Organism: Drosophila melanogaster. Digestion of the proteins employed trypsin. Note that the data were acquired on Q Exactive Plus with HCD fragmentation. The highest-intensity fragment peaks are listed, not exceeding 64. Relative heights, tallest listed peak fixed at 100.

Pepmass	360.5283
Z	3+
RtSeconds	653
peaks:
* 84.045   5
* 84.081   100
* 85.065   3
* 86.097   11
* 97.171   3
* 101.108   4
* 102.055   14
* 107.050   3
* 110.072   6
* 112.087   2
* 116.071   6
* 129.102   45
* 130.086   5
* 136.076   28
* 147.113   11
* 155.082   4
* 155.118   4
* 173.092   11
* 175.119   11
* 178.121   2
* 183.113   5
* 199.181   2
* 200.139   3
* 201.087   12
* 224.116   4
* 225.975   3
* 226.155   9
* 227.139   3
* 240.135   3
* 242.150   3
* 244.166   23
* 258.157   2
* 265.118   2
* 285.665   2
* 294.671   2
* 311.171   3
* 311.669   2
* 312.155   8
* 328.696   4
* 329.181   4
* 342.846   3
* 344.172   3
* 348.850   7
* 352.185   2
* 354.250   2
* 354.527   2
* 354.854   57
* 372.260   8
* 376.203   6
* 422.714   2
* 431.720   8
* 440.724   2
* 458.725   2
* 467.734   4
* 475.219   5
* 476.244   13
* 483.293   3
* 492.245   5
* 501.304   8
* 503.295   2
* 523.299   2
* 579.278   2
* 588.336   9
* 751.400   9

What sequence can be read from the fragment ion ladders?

Taking the precursor at m/z 360.5283 with its charge of 3+, we get a neutral mass of 1078.563 Da.

y ions: C-terminus first, starting mass water plus a proton (19.018):
y1 147.113: +128.095 = K
y2 244.166: +97.053 = P
y3 372.260: +128.094 = K
y4 501.304: +129.044 = E
y5 588.336: +87.032 = S
y6 751.400: +163.064 = Y
Final y -> MH+: 328.17 = a stretch of undetermined residues

Reading from the N-terminal end, the b series starts at a proton (1.007):
b2 200.139: +199.132 = a gap consistent with A + K
b3 329.181: +129.042 = E
b4 492.245: +163.064 = Y
b5 579.278: +87.033 = S

Putting the steps together: <199.132>EYSEKPK. This is not a full sequence.

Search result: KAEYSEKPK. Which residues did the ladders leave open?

The gap of 199.132 is KA, calculated 199.132.
The whole peptide comes to 1078.566 Da, against 1078.563 measured.

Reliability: confident
Marked peaks: y1 = 147.113, y2 = 244.166, y3 = 372.260, y4 = 501.304, y5 = 588.336, y5^2+ = 294.671, y6 = 751.400, y6^2+ = 376.203, y7^2+ = 440.724, y8^2+ = 476.244, b2 = 200.139, b3 = 329.181, b4 = 492.245, b5 = 579.278, y1-H2O = 129.102, y1-NH3 = 130.086, y2-H2O = 226.155, y2-NH3 = 227.139, y3-H2O = 354.250, y3-NH3^2+ = 178.121, y4-H2O = 483.293, y4-H2O^2+ = 242.150, y5-H2O^2+ = 285.665, y7-H2O^2+ = 431.720, y8-NH3^2+ = 467.734, b2-NH3 = 183.113, b3-H2O = 311.171, b3-NH3 = 312.155, b4-NH3 = 475.219, b8-NH3^2+ = 458.725, a1 = 101.108, precursor-H2O^3+ = 354.527, precursor-NH3^3+ = 354.854, AE-CO internal = 173.092, AE internal = 201.087, immonium E-H2O = 84.045, immonium K-NH3 = 84.081, immonium E = 102.055, immonium Y = 136.076